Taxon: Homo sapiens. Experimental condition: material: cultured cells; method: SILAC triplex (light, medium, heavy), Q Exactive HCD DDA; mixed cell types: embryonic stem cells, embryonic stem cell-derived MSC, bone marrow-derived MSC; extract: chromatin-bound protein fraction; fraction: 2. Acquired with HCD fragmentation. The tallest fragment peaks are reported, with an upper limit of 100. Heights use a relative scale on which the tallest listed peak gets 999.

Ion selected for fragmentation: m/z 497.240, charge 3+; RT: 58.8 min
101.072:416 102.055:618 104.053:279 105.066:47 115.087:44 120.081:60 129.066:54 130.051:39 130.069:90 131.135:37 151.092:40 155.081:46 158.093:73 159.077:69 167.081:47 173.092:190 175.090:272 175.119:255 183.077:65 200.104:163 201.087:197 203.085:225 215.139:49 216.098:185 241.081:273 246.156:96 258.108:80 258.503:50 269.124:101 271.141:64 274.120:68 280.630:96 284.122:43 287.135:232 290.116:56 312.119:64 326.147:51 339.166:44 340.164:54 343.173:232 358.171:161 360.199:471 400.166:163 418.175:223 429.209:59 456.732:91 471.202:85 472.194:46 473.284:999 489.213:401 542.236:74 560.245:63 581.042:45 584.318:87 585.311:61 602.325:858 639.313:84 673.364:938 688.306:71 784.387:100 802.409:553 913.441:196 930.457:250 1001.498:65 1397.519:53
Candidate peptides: {"MASQAAQEAEINAR": "almost certain, 99%"}
PTMs: none; Elemental formula: C59H100N20O23S; Calculated monoisotopic mass: 1488.6991 Da; Bonds covered: 12 of 13; Organism: Homo sapiens; Neutral mass: 1488.698 Da; Order taken from the database: M1-A2
Fragment ions: imm Q 101.07, imm E 102.06, imm M 104.05, y1-NH3 158.09, int AS 159.08, int EA-CO 173.09, a2 175.09, y1 175.12, int EA-H2O 183.08, int QA 200.10, int EA 201.09, b2 203.09, int SQ 216.10, y2 246.16, int QE 258.11, int ASQ-H2O 269.12, int QAA 271.14, int ASQ 287.14, b3 290.12, y3-NH3 343.17, int ASQA 358.17, y3 360.20, b4-H2O 400.17, b4 418.18, y8-H2O 2+ 456.73, b5-H2O 471.20, b5-NH3 472.19, y4 473.28, b5 489.21, b6-H2O 542.24, b6 560.25, y5-H2O 584.32, y5 602.33, y6 673.36, b7 688.31, y7-H2O 784.39, y7 802.41, y8-NH3 913.44, y8 930.46, y9 1001.50